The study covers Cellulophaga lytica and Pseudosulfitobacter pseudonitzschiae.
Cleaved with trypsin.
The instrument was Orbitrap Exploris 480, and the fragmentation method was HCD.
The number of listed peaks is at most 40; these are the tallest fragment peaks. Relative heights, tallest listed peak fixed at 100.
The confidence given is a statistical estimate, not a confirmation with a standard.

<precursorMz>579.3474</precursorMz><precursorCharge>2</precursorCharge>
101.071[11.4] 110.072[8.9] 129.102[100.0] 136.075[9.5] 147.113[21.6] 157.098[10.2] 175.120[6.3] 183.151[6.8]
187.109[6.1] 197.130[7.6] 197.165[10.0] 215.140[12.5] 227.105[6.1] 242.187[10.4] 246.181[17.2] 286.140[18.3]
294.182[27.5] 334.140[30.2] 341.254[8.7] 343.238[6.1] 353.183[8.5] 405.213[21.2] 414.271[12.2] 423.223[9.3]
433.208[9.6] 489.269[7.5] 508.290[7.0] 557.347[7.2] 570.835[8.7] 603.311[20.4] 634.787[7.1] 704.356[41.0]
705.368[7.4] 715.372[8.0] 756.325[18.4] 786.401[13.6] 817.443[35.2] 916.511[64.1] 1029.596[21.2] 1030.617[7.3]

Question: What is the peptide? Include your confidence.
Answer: KIVITGGPSTGK, firm

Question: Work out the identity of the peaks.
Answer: 129.102 (y1-H2O) | 147.113 (y1) | 187.109 (y2-NH3) | 242.187 (b2) | 286.140 (internal PST) | 341.254 (b3) | 489.269 (y5) | 570.835 (parent-NH3²⁺) | 603.311 (y7) | 704.356 (y8) | 817.443 (y9) | 916.511 (y10) | 1029.596 (y11)

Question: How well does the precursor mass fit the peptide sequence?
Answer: The theoretical m/z is 579.3481, which gives an error of -1.1 ppm.

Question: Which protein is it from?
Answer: ATPase-like protein (Celly_3177, F0REH9, Cellulophaga lytica), residues 5 to 16.

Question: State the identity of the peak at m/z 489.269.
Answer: Peak at m/z 489.269, assigned y5: the last 5 residues (PSTGK), charge 1+.